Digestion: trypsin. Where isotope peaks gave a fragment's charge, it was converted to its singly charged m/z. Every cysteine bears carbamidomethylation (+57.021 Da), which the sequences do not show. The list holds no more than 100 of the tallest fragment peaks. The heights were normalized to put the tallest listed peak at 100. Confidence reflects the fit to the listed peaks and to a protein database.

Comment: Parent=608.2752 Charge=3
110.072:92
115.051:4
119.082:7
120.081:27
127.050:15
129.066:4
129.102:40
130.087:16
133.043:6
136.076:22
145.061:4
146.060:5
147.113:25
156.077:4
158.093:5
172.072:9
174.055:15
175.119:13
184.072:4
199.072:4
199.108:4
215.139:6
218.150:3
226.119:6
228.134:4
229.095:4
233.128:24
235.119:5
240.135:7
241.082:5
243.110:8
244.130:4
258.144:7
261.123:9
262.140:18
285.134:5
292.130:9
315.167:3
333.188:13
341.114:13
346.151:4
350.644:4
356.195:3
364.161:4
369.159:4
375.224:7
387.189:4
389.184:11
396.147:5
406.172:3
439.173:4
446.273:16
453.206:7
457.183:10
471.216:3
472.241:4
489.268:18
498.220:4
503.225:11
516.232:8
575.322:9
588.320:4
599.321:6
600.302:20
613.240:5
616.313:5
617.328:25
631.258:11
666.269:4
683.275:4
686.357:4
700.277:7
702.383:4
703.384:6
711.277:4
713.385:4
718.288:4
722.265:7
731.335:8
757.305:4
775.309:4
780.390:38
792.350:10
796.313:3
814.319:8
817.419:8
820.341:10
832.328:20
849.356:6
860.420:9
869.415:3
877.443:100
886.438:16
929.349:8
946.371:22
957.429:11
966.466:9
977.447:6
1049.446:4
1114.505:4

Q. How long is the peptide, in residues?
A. It contains 16 residues.

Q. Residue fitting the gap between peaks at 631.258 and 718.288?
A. Gap 87.030: serine (S), residue mass 87.032.

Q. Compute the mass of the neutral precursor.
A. Subtract 1.00728 from the m/z and multiply the result by 3: 1821.804 Da.

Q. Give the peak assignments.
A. 147.113 y_1 | 262.140 y_2 | 375.224 y_3 | 489.268 y_4 | 617.328 y_5 | 780.390 y_6 | 877.443 y_7 | 258.144 b_2 | 387.189 b_3 | 516.232 b_4 | 631.258 b_5 | 718.288 b_6 | 775.309 b_7 | 832.328 b_8 | 946.371 b_9 | 129.102 y_1-18 | 130.087 y_1-17 | 244.130 y_2-18 | 472.241 y_4-17 | 599.321 y_5-18 | 600.302 y_5-17 | 860.420 y_7-17 | 240.135 b_2-18 | 498.220 b_4-18 | 613.240 b_5-18 | 700.277 b_6-18 | 350.644 b_6-18(2+) | 757.305 b_7-18 | 814.319 b_8-18 | 929.349 b_9-17 | 115.051 internal GG | 127.050 internal SG-18 | 145.061 internal SG | 172.072 internal GN | 228.134 internal NL | 229.095 internal GGN | 233.128 internal PY-28 | 243.110 internal QN | 261.123 internal PY | 292.130 internal YQ | 356.195 internal QNL | 389.184 internal PYQ | 406.172 internal YQN | 503.225 internal NPYQ | 616.313 internal PYQNL | 731.335 internal PYQNLD | 136.076 immonium Y

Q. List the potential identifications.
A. KEEEDSGGNPYQNLDK
Assignment confidence: very high

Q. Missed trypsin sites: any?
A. Yes: after K1 (1 in all).

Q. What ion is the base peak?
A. Peak m/z 877.443 -> y_7: the last 7 residues (PYQNLDK), charge 1+.

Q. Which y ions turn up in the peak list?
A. y1, y2, y3, y4, y5, y6 and y7.

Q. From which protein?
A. Coatomer subunit gamma (LOC118280356, A0A2H1WIN6, Spodoptera frugiperda), residues 8 to 23; number of other genes with the same peptide: 1.